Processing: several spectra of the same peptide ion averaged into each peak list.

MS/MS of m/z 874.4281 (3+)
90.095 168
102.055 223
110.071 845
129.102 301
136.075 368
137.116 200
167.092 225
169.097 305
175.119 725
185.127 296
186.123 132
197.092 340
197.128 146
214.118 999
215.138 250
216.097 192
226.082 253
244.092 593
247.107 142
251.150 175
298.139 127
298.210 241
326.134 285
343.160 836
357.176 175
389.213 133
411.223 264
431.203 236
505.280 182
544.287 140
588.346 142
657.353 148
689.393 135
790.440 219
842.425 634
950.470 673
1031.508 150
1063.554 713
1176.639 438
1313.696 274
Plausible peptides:
#1 VNEIET(cam)YMDGVHLIC(cam)TTAKVDR, high
Share of listed intensity explained: 69% | Cleavages seen: 11 of 21 | Protein match: PTS system galactitol-specific EIIB component (gatB, P37188)
Peak identities:
90.095 168 unassigned
102.055 223 imm(E)
110.071 845 imm(H)
129.102 301 unassigned
136.075 368 imm(Y)
137.116 200 unassigned
167.092 225 unassigned
169.097 305 unassigned
175.119 725 y_1
185.127 296 unassigned
186.123 132 a_2
197.092 340 b_2-NH3
197.128 146 unassigned
214.118 999 b_2
215.138 250 unassigned
216.097 192 internal NE-CO
226.082 253 internal NE-H2O
244.092 593 internal NE
247.107 142 unassigned
251.150 175 internal HL
298.139 127 unassigned
298.210 241 unassigned
326.134 285 b_3-NH3
343.160 836 b_3
357.176 175 internal NEI
389.213 133 y_3
411.223 264 unassigned
431.203 236 unassigned
505.280 182 unassigned
544.287 140 unassigned
588.346 142 y_5
657.353 148 y_11^2
689.393 135 y_6
790.440 219 y_7
842.425 634 unassigned
950.470 673 y_8
1031.508 150 unassigned
1063.554 713 y_9
1176.639 438 y_10
1313.696 274 y_11

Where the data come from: The analysed material came from Escherichia coli. The data were collected using HCD fragmentation.